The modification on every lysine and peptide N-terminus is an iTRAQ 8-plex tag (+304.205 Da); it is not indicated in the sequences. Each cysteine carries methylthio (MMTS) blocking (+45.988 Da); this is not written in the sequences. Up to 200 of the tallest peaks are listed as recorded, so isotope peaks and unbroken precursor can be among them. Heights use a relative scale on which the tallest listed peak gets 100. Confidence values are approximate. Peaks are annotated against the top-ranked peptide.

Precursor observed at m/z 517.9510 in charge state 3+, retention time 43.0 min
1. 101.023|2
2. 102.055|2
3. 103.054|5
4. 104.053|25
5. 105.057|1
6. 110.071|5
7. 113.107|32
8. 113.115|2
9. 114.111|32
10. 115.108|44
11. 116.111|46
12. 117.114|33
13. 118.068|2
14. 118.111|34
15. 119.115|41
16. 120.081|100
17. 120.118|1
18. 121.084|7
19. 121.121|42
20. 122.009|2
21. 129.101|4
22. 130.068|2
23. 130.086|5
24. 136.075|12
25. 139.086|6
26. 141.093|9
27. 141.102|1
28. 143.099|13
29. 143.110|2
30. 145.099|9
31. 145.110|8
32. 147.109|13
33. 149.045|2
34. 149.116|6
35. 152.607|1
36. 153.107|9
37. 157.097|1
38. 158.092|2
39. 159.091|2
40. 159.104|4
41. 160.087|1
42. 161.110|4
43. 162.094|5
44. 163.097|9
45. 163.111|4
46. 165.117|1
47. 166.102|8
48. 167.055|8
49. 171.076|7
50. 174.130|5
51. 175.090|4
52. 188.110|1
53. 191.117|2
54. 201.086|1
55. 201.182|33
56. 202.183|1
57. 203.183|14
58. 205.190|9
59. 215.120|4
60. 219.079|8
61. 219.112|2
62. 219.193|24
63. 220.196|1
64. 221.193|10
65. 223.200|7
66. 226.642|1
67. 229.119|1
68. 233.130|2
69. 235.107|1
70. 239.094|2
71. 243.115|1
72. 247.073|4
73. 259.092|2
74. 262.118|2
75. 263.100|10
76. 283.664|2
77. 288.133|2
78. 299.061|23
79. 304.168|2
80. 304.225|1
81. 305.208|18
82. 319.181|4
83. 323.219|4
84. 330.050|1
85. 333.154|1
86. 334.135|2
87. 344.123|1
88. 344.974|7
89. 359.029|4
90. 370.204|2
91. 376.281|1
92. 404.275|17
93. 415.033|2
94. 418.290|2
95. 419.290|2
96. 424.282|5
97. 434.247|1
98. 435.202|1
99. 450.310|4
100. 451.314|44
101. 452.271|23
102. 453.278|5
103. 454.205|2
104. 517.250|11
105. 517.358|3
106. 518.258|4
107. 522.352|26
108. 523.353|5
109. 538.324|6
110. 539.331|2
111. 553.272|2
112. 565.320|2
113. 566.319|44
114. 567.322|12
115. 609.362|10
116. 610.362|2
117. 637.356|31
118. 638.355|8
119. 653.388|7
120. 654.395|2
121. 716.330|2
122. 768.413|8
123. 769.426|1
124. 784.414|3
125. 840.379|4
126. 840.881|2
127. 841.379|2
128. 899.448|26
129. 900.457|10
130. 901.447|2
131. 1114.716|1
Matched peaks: imm(M) (104.053), imm(M) iso1 (105.057), tag reporter (113.107), tag reporter (113.115), tag reporter (114.111), tag reporter (115.108), tag reporter (116.111), tag reporter (117.114), tag reporter (118.111), tag reporter (119.115), tag reporter (120.118), tag reporter (121.121), tag ion (305.208), int. NAF (333.154), int. AFD (334.135), a1 (424.282), y1 (451.314), b1 (452.271), b1 iso1 (453.278), y2 (522.352), y2 iso1 (523.353), a2 (538.324), a2 iso1 (539.331), b2 (566.319), b2 iso1 (567.322), a3 (609.362), a3 iso1 (610.362), b3 (637.356), b3 iso1 (638.355), y3 (653.388), y3 iso1 (654.395), y4 (768.413), b4 (784.414), b5 (899.448), b5 iso1 (900.457)
Sequence: FNAFDMAK 0.99
PTMs: only the fixed ones
Molecular formula: C57[13C]14H110N16[15N]2O18S
Theoretical neutral mass: 1550.8377 Da
Source protein: Acrosin (SYNGR2, A0A0V0YH97)
Location: 419-426
Protein's organism: Trichinella pseudospiralis
Neutral mass: 1550.831 Da
Order not fixed by the main ion series: none

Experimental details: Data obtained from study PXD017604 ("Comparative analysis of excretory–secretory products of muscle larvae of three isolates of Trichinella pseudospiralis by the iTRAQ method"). In terms of species, the sample is from Trichinella pseudospiralis. The sample: material: excretory-secretory products of muscle larvae; time: muscle larva stage; isolates mixed: USA, Australia, Russia (2 channels each). The peptides come from proteins digested with trypsin. Note that the instrument was Q Exactive.